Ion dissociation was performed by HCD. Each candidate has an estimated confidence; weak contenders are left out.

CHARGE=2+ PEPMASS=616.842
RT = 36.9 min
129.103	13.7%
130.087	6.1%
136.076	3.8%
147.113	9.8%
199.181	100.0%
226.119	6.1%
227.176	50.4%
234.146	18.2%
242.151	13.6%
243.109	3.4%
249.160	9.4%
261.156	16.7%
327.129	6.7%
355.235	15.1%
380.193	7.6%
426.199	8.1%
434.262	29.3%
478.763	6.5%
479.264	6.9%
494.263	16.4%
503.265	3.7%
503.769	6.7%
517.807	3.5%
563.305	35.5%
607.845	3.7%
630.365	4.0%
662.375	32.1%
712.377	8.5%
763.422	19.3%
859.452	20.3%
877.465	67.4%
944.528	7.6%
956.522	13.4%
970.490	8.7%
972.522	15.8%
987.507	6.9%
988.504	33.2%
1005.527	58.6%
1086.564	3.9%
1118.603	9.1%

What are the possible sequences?
ILQDTVESLSK [0.99]

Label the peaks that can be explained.
- y1-H2O+, 129.103
- y1-NH3+, 130.087
- y1+, 147.113
- a2+, 199.181
- b2+, 227.176
- y2+, 234.146
- internal LQ, 242.151
- b3+, 355.235
- y4+, 434.262
- y5+, 563.305
- y6+, 662.375
- y7+, 763.422
- y9-H2O+, 988.504
- b10+, 1086.564

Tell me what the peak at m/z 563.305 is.
Ion: y5+. m/z: 563.305. Corresponds to the last 5 residues (ESLSK), charge 1+.

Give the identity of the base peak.
m/z 199.181 corresponds to a2+, i.e. the first 2 residues (IL), charge 1+, minus CO.

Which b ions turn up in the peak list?
b2, b3 and b10.